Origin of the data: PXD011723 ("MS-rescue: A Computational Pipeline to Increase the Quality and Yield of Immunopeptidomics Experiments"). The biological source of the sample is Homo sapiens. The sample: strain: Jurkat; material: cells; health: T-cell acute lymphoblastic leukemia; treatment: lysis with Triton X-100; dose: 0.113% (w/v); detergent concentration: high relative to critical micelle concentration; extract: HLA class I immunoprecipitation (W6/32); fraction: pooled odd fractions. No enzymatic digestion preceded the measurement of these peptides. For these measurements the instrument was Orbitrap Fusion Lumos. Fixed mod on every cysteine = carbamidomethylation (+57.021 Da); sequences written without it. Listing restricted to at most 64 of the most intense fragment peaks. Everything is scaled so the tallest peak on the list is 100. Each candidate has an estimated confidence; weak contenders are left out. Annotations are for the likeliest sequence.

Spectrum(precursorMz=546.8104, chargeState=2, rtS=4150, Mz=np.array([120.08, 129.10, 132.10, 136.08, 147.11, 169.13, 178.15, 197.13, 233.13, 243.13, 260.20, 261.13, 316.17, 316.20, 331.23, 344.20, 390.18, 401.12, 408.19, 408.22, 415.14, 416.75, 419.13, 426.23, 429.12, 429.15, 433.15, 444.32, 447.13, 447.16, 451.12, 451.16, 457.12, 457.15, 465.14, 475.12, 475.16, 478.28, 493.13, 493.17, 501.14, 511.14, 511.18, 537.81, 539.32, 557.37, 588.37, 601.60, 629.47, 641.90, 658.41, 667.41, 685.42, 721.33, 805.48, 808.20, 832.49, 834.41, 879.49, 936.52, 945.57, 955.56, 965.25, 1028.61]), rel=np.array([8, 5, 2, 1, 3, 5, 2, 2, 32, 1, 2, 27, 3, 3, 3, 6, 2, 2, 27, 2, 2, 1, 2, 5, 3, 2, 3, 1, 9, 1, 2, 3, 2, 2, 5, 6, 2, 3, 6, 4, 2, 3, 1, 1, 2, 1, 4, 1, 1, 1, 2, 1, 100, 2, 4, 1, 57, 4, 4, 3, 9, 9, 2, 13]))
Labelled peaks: 120.08 is immonium F | 129.10 is y1-H2O+ | 147.11 is y1+ | 197.13 is b2-CH4SO+ | 233.13 is a2+ | 260.20 is y2+ | 261.13 is b2+ | 331.23 is y3+ | 344.20 is b3-CH4SO+ | 390.18 is b3-H2O+ | 408.19 is b3+ | 416.75 is y8++ | 426.23 is int(PGSIA) | 444.32 is y4+ | 539.32 is int(PGSIAL) | 588.37 is y6+ | 667.41 is y7-H2O+ | 685.42 is y7+ | 832.49 is y8+ | 945.57 is y9+
Call: M(ox)LFPGSIALK
Confidence: confident
Chemical formula: C51H85N11O13S | Intensity explained: 69% | Bond coverage: 8 of 9 | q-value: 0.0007 | Species: Homo sapiens | Neutral mass: 1091.606 Da | Order taken from the database: G5-S6